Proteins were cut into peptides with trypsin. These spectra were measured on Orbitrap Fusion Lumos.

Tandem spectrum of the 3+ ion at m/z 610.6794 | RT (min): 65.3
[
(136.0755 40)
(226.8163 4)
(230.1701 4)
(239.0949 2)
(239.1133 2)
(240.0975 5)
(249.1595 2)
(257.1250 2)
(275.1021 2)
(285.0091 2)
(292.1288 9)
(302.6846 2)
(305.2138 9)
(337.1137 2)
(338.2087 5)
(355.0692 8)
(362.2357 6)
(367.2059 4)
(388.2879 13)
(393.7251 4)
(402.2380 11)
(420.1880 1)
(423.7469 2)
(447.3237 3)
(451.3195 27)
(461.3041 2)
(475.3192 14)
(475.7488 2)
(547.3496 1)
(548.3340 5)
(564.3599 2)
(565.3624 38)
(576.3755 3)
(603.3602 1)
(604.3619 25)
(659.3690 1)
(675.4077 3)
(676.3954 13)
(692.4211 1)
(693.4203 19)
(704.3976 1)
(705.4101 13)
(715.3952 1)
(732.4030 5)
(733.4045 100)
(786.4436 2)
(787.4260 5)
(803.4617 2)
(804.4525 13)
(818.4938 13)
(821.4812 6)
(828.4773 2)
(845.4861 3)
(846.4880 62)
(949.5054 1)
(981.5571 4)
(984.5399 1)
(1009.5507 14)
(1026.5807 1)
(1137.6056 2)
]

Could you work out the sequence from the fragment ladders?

The precursor appears at m/z 610.6794 with charge 3+; its neutral mass is 1829.016 Da.

y ladder from the C-terminus, baseline water + proton = 19.018:
y1 451.3195: +432.3017 = K(+304.21)
y2 565.3624: +114.0429 = N
y3 693.4203: +128.0579 = Q
y4 821.4812: +128.0609 = Q
y5 984.5399: +163.0587 = Y
End of the y ladder to MH+: 845.48 = residues not identified by this step

b ions read from the N-terminal end; the starting point is a proton (1.007):
b1 362.2357: +361.2284 = G with the terminal +304.21
b2 475.3192: +113.0835 = L/I
b3 604.3619: +129.0427 = E
b4 733.4045: +129.0426 = E
b5 846.4880: +113.0835 = L/I
b6 1009.5507: +163.0627 = Y
b7 1137.6056: +128.0549 = Q
Going from the last b ion to the whole peptide (MH+ minus water): 674.41 = residues not identified by this step

The match is the peptide (+304.21)-GLEELYQQNK(+304.21). Its calculated mass is 1829.018 Da. The masses do not tell L from I, so that choice is not read from the ladders.

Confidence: 99%
Peak assignments: {"imm. Y": 136.0755, "internal QQ": 257.1250, "internal YQ": 292.1288, "cleaved tag": 305.2138, "b1": 362.2357, "internal YQQ": 420.1880, "a2": 447.3237, "y1": 451.3195, "b2": 475.3192, "y2-H2O": 547.3496, "y2-NH3": 548.3340, "y2": 565.3624, "b3": 604.3619, "y3-H2O": 675.4077, "y3-NH3": 676.3954, "y3": 693.4203, "a4": 705.4101, "b4-H2O": 715.3952, "b4": 733.4045, "y4-NH3": 804.4525, "a5": 818.4938, "y4": 821.4812, "b5-H2O": 828.4773, "b5": 846.4880, "a6": 981.5571, "y5": 984.5399, "b6": 1009.5507, "b7": 1137.6056}